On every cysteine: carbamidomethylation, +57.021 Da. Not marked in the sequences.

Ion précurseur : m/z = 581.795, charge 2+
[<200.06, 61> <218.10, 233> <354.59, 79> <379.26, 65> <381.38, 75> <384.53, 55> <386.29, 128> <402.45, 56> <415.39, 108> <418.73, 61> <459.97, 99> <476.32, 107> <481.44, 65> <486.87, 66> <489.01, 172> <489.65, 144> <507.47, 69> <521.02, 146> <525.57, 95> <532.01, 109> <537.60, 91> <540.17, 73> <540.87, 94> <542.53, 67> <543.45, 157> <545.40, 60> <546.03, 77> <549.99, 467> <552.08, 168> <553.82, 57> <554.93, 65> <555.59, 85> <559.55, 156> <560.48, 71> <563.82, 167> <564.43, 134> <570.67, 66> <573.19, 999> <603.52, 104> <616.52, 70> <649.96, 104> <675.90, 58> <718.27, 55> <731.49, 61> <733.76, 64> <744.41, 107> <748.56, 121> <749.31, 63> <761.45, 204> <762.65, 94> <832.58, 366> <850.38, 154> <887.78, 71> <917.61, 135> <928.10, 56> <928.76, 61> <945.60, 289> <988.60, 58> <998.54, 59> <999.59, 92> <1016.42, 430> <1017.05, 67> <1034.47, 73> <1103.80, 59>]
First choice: RQEEW[Dioxidation]ALAK, probability 0.90
Modified residues: dioxidation on W5
Chemical formula: C50H79N15O17
Calculated mass: 1161.5778 Da
Bond coverage: 5 of 8
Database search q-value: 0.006
Measured neutral mass: 1161.575 Da
Order taken from the database: R1-E4
Ion assignments: 218.10 y2, 386.29 a3, 402.45 y4, 543.45 b4, 573.19 precursor-H2O²⁺, 603.52 y5-NH3, 731.49 y6-H2O, 744.41 b5-NH3, 761.45 b5, 832.58 b6, 917.61 a7, 945.60 b7, 998.54 b8-H2O, 999.59 b8-NH3, 1016.42 b8

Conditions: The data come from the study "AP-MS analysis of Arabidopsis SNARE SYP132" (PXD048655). In terms of species, the sample is from Arabidopsis thaliana. Sample conditions: material: plasma membrane fraction, GFP-trap co-immunoprecipitate. Proteolysis: trypsin. Acquisition: CID on LTQ Orbitrap Elite. Fragment tolerance: 0.5 m/z.